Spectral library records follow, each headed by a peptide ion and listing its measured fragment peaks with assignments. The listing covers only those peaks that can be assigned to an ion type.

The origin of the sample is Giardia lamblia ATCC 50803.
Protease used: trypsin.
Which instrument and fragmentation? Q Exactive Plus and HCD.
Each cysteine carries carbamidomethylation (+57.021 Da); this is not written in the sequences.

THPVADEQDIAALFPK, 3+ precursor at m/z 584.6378
129.103 145 y1-H2O
130.086 74 y1-NH3
147.113 187 y1
157.133 62 internal-IA-CO
169.133 97 internal-PV-CO
185.129 74 internal-IA
197.128 91 internal-PV
201.123 159 internal-DI-CO
226.155 171 y2-H2O
227.066 58 internal-DE-H2O
229.119 71 internal-DI
233.165 54 internal-LF-CO
239.114 521 b2
244.094 133 internal-QD
244.165 999 y2
245.076 95 internal-DE
256.166 242 internal-IAA
261.159 48 internal-LF
268.165 79 internal-PVA
300.154 52 internal-DIA
371.193 79 internal-DIAA
375.674 103 b7²⁺
383.193 250 internal-PVAD
391.234 363 y3
403.236 81 internal-AALF
435.235 215 b4
488.706 58 b9-NH3²⁺
497.215 121 b9²⁺
504.318 129 y4
506.273 239 b5
512.236 97 internal-PVADE
575.356 375 y5
621.299 333 b6
646.393 850 y6
750.342 259 b7
759.478 177 y7
874.503 247 y8
878.399 54 b8
975.419 58 b9-H2O
976.402 92 b9-NH3
993.427 549 b9
Estimated confidence: confident, 99%

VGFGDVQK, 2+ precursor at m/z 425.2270
72.082 999 Imm-V
84.045 21 Imm-Q-NH3
84.081 46 Imm-K-NH3
101.071 29 Imm-Q
120.081 290 Imm-F
129.102 216 a2
130.086 31 y1-NH3
147.113 74 y1
157.097 141 b2
177.102 23 internal-GF-CO
200.140 20 internal-VQ-CO
205.097 16 internal-GF
228.134 21 internal-VQ
257.161 22 y2-H2O
258.144 40 y2-NH3
272.124 12 internal-GDV
275.171 56 y2
320.124 22 internal-FGD
347.181 21 y6²⁺
374.238 46 y3
377.145 14 internal-GFGD
476.214 17 b5
489.267 35 y4
546.288 99 y5
693.355 73 y6
750.379 157 y7
Estimated confidence: confident, 99%

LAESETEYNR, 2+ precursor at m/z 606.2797
84.045 66 Imm-E-H2O
86.097 999 Imm-L/I
102.055 198 Imm-E
136.075 60 Imm-Y
157.133 729 a2
173.092 64 internal-AE-CO
175.119 135 y1
185.128 775 b2
189.087 58 internal-ES-CO
199.071 84 internal-ES-H2O
201.087 120 internal-AE
213.087 29 internal-ET-H2O
217.082 75 internal-ES
231.097 30 internal-ET
270.108 29 internal-AES-H2O
272.135 31 y2-NH3
286.175 29 a3
288.119 59 internal-AES
289.161 101 y2
314.170 108 b3
383.194 14 b4-H2O
401.201 15 b4
435.198 14 y3-NH3
440.693 41 y7-H2O²⁺
452.225 213 y3
581.268 152 y4
665.293 17 y5-NH3
682.315 388 y5
793.344 46 y6-H2O
811.360 209 y6
880.376 49 y7-H2O
898.390 566 y7
1009.421 109 y8-H2O
1027.432 507 y8
1080.457 15 y9-H2O
1098.467 208 y9
Estimated confidence: confident, 99%

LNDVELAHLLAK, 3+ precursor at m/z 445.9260
102.055 327 Imm-E
110.072 406 Imm-H
129.102 666 y1-H2O
130.087 477 y1-NH3
147.113 868 y1
200.139 310 a2
201.124 378 y2-NH3
211.108 454 b2-NH3
218.150 537 y2
228.134 500 b2
291.192 214 y5²⁺
322.187 322 internal-LAH
326.134 182 b3-NH3
326.710 228 y6²⁺
329.145 481 internal-NDV
331.235 277 y3
343.161 311 b3
344.144 208 internal-DVE
383.252 282 y7²⁺
435.271 393 internal-LAHL
438.769 607 y8-H2O²⁺
444.318 363 y4
447.774 392 y8²⁺
497.309 265 y9²⁺
554.823 264 y10²⁺
581.377 522 y5
603.332 282 y11-NH3²⁺
611.845 172 y11²⁺
652.415 955 y6
765.498 721 y7
894.540 999 y8
993.604 222 y9
Estimated confidence: confident, 99%

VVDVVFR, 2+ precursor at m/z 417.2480
72.081 999 Imm-V
88.040 14 Imm-D
120.081 72 Imm-F
158.093 22 y1-NH3
171.149 718 a2
175.119 99 y1
187.108 39 internal-VD-CO
199.144 167 b2
215.102 43 internal-VD
305.161 51 y2-NH3
314.171 78 b3
322.187 28 y2
404.231 17 y3-NH3
421.255 76 y3
520.324 136 y4
618.331 13 y5-NH3
635.351 478 y5
734.420 61 y6
Estimated confidence: confident, 99%